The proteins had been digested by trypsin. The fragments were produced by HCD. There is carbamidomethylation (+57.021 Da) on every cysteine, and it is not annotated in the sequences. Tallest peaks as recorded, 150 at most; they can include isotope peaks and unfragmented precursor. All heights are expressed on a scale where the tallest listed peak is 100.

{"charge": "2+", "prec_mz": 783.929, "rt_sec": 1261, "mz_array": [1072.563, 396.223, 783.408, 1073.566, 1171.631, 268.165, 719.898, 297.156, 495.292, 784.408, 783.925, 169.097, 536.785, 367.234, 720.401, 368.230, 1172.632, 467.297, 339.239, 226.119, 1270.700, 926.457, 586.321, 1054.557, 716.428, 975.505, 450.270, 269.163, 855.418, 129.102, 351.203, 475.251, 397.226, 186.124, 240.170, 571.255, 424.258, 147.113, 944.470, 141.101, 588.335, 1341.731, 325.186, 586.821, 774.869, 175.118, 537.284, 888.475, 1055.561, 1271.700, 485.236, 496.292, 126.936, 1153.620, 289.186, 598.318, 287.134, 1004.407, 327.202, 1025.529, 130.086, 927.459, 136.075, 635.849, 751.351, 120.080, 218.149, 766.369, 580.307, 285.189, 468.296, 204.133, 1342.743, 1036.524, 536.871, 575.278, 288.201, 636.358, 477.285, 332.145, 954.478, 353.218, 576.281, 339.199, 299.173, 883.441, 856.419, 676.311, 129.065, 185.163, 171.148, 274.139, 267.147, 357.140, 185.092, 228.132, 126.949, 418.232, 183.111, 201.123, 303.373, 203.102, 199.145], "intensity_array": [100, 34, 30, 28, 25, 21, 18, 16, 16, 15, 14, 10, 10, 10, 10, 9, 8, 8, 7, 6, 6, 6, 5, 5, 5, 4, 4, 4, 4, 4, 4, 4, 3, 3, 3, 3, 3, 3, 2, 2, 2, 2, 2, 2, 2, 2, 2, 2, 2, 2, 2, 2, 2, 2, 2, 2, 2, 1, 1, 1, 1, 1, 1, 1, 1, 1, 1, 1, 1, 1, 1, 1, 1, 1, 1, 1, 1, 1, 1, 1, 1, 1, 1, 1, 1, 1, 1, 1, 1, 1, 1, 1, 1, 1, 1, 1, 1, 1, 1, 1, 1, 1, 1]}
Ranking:
#1 GAPAVVPSGDKIGEAAK (prob. 99%)
Molecular formula: C68H115N19O23
Share of listed intensity explained: 78%
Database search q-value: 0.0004
Stretches of unproven order: G1-A2, G9-D10
Ions assigned: 129.065 b2 | 129.102 y1-H2O | 130.086 y1-NH3 | 141.101 internal AP-CO | 147.113 y1 | 169.097 internal AP | 171.148 internal VV-CO | 185.092 internal PS | 199.145 internal VV | 201.123 y2-NH3 | 218.149 y2 | 226.119 b3 | 268.165 internal PAV | 269.163 a4 | 289.186 y3 | 297.156 b4 | 339.199 internal APAV | 357.140 internal PSGD | 367.234 internal PAVV | 368.230 a5 | 396.223 b5 | 397.226 b5 M+1 | 418.232 y4 | 467.297 a6 | 468.296 a6 M+1 | 475.251 y5 | 477.285 b6-H2O | 485.236 internal PSGDK | 495.292 b6 | 496.292 b6 M+1 | 536.785 y11++ | 537.284 y11++ M+1 | 586.321 y12++ | 586.821 y12++ M+1 | 588.335 y6 | 598.318 internal PSGDKI | 635.849 y13++ | 716.428 y7 | 719.898 y15++ | 720.401 y15++ M+1 | 783.925 prec++ | 888.475 y9 | 975.505 y10 | 1054.557 y11-H2O | 1055.561 y11-H2O M+1 | 1072.563 y11 | 1073.566 y11 M+1 | 1153.620 y12-H2O | 1171.631 y12 | 1172.632 y12 M+1 | 1270.700 y13 | 1271.700 y13 M+1 | 1341.731 y14 | 1342.743 y14 M+1